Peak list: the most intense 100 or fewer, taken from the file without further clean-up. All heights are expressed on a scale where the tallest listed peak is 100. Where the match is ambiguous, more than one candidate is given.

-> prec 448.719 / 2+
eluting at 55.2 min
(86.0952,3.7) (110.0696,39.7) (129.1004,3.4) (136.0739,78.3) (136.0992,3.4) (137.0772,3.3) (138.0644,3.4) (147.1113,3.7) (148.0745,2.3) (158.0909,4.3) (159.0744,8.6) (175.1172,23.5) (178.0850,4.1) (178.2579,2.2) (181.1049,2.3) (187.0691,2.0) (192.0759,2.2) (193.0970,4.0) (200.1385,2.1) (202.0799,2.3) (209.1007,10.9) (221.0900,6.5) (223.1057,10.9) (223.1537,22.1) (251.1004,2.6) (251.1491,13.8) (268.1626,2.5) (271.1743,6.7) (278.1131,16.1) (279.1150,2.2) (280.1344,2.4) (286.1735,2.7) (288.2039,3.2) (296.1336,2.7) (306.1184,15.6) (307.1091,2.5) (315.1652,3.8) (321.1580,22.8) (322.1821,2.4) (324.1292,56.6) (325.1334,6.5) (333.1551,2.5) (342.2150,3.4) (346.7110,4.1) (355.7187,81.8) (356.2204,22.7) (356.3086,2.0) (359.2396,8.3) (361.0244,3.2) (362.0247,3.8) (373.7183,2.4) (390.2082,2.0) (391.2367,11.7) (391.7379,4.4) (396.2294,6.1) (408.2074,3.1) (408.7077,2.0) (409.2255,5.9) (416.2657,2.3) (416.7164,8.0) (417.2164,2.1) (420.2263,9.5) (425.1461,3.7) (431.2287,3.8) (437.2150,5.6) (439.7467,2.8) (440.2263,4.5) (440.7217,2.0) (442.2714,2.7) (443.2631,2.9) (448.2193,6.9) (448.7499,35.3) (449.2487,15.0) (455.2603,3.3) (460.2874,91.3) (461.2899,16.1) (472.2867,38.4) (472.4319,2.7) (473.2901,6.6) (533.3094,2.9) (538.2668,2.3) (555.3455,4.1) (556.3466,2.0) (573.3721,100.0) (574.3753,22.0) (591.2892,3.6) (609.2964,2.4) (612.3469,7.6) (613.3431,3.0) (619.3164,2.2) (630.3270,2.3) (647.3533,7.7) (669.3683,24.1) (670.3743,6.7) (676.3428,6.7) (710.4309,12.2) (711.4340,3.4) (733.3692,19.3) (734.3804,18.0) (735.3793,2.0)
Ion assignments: y(1) +R (175.1172), y(2) +L (288.2039), y(4) +PS (472.2867), y(5) +M[Oxidation] (619.3164), y(6) +G (676.3428), y(7) +G (733.3692), b(2) +YG (221.0900), b(3) +G (278.1131), b(4) +M[Oxidation] (425.1461), y(1)-NH3 (158.0909), y(2)-NH3 (271.1743), y(4)-NH3 (455.2603), y(6)-CH4SO (612.3469), y(7)-CH4SO (669.3683), a(2) (193.0970), precursor-CH4SO^2 (416.7164), imm L/I (86.0952), imm Y (136.0739), imm Y iso1 (137.0772), b(3) iso1 (279.1150), precursor-CH4SO^2 iso1 (417.2164), y(4) iso1 (473.2901), y(7)-CH4SO iso1 (670.3743)
Matches:
1) YGGM[Oxidation]PSLR, 0.99
Modified residues: oxidation on M4
Formula: C38H61N11O12S
Calculated monoisotopic mass: 895.4222 Da
Intensity explained: 25%
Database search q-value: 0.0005
Another precursor seems to contribute: DAHITALR (2+, m/z 448.75): b(2) (187.0691), b(3) (324.1292), y(3) (359.2396), b(4) (437.2150), y(4) (460.2874), y(5) (573.3721), b(6) (609.2964), y(6) (710.4309)

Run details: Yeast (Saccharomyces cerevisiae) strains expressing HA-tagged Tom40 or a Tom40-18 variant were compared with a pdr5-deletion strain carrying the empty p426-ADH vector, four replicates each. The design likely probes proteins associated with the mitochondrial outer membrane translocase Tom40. Sample conditions: organism: Saccharomyces cerevisiae. The protease here was trypsin. For these spectra the fragmentation method was HCD.